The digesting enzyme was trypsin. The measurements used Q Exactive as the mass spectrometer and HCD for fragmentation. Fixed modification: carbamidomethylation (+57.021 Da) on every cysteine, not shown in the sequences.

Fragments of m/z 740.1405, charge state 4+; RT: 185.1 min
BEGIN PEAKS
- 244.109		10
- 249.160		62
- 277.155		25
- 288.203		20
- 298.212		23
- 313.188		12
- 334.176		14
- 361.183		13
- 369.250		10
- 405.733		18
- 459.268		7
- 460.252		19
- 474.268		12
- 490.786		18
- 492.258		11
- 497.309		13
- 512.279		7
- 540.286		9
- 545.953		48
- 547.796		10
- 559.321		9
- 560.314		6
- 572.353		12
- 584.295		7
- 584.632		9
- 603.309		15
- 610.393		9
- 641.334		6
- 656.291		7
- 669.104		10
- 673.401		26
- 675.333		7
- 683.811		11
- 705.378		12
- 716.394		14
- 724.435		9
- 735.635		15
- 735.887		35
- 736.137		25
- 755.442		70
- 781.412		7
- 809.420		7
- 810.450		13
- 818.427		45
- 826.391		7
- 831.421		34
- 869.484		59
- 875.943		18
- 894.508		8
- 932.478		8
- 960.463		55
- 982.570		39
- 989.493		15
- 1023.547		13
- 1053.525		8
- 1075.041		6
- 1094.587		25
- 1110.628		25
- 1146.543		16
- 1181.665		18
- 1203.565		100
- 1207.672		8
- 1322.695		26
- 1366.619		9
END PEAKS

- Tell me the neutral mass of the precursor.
  2956.533 Da, calculated as (m/z − 1.00728) × 4.

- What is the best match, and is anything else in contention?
  * GLDERPLLEAIDPEKDADGLHTLNLGR 99%

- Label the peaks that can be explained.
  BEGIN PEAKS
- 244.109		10 [?]
- 249.160		62 [?]
- 277.155		25 [?]
- 288.203		20 [?]
- 298.212		23 [?]
- 313.188		12 [?]
- 334.176		14 [?]
- 361.183		13 [?]
- 369.250		10 [?]
- 405.733		18 [y7++]
- 459.268		7 [y4]
- 460.252		19 [?]
- 474.268		12 [?]
- 490.786		18 [y9++]
- 492.258		11 [?]
- 497.309		13 [?]
- 512.279		7 [b9++]
- 540.286		9 [?]
- 545.953		48 [y15+++]
- 547.796		10 [b10++]
- 559.321		9 [?]
- 560.314		6 [?]
- 572.353		12 [y5]
- 584.295		7 [y16+++]
- 584.632		9 [y16+++ iso1]
- 603.309		15 [?]
- 610.393		9 [?]
- 641.334		6 [y12++]
- 656.291		7 [internal PEKDAD]
- 669.104		10 [?]
- 673.401		26 [y6]
- 675.333		7 [?]
- 683.811		11 [?]
- 705.378		12 [y13++]
- 716.394		14 [?]
- 724.435		9 [?]
- 735.635		15 [precursor-H2O++++]
- 735.887		35 [precursor-NH3++++]
- 736.137		25 [precursor-NH3++++ iso1]
- 755.442		70 [?]
- 781.412		7 [?]
- 809.420		7 [y15-H2O++]
- 810.450		13 [?]
- 818.427		45 [y15++]
- 826.391		7 [?]
- 831.421		34 [?]
- 869.484		59 [?]
- 875.943		18 [y16++]
- 894.508		8 [b8]
- 932.478		8 [y17++]
- 960.463		55 [?]
- 982.570		39 [?]
- 989.493		15 [b18++]
- 1023.547		13 [b9]
- 1053.525		8 [?]
- 1075.041		6 [?]
- 1094.587		25 [b10]
- 1110.628		25 [?]
- 1146.543		16 [?]
- 1181.665		18 [?]
- 1203.565		100 [?]
- 1207.672		8 [b11]
- 1322.695		26 [b12]
- 1366.619		9 [?]
END PEAKS
Likely interfering peptide: LALAQLNPVVGDLR, charge 2, m/z 739.94; its peaks: 288.203 (y2), 298.212 (b3), 369.250 (b4), 460.252 (y4), 497.309 (b5), 559.321 (y5), 610.393 (b6), 724.435 (b7), 755.442 (y7), 869.484 (y8), 982.570 (y9), 1110.628 (y10), 1181.665 (y11)